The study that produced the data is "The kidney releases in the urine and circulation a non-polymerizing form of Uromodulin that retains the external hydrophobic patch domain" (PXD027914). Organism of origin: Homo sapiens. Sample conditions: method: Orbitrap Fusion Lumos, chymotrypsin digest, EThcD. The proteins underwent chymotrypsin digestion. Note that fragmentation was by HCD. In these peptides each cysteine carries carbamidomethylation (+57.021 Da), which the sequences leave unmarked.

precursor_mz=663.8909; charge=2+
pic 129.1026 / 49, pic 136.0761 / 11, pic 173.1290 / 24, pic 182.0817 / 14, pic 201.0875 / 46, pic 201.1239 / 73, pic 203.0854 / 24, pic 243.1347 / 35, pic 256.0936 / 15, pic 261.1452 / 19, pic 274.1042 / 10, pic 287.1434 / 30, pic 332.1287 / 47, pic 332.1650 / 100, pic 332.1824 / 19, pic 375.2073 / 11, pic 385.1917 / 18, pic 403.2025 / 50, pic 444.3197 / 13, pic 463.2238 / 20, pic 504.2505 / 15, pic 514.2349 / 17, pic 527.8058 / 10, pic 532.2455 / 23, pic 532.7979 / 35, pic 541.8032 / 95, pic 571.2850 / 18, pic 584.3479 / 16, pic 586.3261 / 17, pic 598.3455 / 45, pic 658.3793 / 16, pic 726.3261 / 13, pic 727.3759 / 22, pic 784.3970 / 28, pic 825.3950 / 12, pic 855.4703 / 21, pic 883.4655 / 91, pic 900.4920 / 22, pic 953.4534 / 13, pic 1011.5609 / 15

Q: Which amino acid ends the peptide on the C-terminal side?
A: The residue is leucine or isoleucine (L/I).

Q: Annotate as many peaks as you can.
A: 444.3197: y4 | 571.2850: b5 | 727.3759: b7 +GV | 784.3970: b8 +G | 883.4655: b9 +V | 1011.5609: b10 +K | 541.8032: b11 2+ +A | 598.3455: b12 2+ +L | 532.7979: b11-H2O 2+ | 855.4703: a9

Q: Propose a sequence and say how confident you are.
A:
* RADLDGVGVKALL 0.99

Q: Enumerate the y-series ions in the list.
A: y4.

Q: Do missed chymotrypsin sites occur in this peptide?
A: Count: 2. Location: after L4 and L12.

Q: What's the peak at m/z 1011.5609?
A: The ion b10 accounts for m/z 1011.5609: the first 10 residues (RADLDGVGVK), charge 1+.

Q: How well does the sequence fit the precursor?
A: We calculate m/z 663.8906, so the error is +0.4 ppm.